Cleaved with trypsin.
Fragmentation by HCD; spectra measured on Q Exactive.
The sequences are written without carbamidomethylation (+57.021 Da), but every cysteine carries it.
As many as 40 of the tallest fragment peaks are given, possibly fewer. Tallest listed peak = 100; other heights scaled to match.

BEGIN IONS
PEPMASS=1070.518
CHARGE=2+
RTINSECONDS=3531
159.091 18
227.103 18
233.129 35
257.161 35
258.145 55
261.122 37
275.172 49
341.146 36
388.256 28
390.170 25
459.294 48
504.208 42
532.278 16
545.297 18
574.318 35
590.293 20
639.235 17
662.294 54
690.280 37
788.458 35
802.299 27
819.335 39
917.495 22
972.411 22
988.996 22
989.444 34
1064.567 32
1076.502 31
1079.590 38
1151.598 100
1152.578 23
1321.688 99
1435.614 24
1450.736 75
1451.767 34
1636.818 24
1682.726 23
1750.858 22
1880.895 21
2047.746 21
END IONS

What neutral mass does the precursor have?
2139.021 Da; that is (m/z − 1.00728) times 2.

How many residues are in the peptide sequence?
It contains 18 residues.

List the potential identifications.
YPENWEGLSFETLDAIQK 99%

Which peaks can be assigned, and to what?
159.091 -> W immonium, 227.103 -> int(PE), 233.129 -> a2, 257.161 -> y2-H2O, 258.145 -> y2-NH3, 261.122 -> b2, 275.172 -> y2, 341.146 -> int(PEN), 388.256 -> y3, 390.170 -> b3, 459.294 -> y4, 504.208 -> b4, 574.318 -> y5, 662.294 -> a5, 690.280 -> b5, 788.458 -> y7, 802.299 -> b6-NH3, 819.335 -> b6, 917.495 -> y8, 972.411 -> b8-NH3, 988.996 -> y17++, 989.444 -> b8, 1064.567 -> y9, 1151.598 -> y10, 1321.688 -> y12, 1435.614 -> b12-H2O, 1450.736 -> y13, 1636.818 -> y14, 1750.858 -> y15

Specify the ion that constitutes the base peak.
Ion: y10. m/z: 1151.598. Corresponds to the last 10 residues (SFETLDAIQK), charge 1+.

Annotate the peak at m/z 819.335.
The peak at m/z 819.335 belongs to b6, i.e. the first 6 residues (YPENWE), charge 1+.

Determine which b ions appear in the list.
b2, b3, b4, b5, b6 and b8.

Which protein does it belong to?
Fructose-1,6-bisphosphate aldolase, class II (fba, B0MEJ1, Anaerostipes caccae), residues 180 to 197.